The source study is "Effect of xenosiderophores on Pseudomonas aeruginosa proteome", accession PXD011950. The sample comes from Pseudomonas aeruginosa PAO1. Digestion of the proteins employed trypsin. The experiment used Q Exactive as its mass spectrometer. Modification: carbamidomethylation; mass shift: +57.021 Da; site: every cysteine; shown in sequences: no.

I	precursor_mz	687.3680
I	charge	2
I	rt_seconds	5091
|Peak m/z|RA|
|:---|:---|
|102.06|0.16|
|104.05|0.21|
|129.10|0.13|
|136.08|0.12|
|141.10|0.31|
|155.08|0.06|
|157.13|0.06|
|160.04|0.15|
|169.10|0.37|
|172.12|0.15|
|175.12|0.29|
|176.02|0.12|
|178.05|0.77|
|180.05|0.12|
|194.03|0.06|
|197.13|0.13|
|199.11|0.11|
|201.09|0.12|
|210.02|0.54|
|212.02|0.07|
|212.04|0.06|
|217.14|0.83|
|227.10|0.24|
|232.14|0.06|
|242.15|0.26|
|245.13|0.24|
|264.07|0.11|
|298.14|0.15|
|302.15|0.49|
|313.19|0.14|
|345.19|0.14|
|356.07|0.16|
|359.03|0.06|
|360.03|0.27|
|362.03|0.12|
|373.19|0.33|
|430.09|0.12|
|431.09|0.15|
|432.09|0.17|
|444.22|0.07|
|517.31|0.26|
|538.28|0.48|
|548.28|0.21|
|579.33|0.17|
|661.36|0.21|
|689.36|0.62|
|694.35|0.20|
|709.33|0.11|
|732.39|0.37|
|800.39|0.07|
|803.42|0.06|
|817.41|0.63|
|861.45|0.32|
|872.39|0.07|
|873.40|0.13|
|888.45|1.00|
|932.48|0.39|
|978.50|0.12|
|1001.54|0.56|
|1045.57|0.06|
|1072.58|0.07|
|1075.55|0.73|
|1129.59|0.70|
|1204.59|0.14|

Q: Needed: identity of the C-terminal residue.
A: R = arginine.

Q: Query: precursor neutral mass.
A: 1372.721 Da; that is (m/z − 1.00728) times 2.

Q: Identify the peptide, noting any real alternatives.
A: {"MLGALAQGDLTQR": 0.90}

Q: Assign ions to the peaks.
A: y1+ = 175.12; y4+ = 517.31; y6+ = 689.36; y7+ = 817.41; y8+ = 888.45; y9+ = 1001.54; y10+ = 1072.58; y11+ = 1129.59; b2+ = 245.13; b3+ = 302.15; b4+ = 373.19; y7-NH3+ = 800.39; a2+ = 217.14; a4+ = 345.19; LGA internal = 242.15; LAQ internal = 313.19; imm M = 104.05
Likely co-fragmented peptide: APEPGNLDQLYR/2 at m/z 686.85, with b2+ = 169.10; b3+ = 298.14; y4+ = 579.33; y5+ = 694.35; y8+ = 978.50; y9+ = 1075.55; y10+ = 1204.59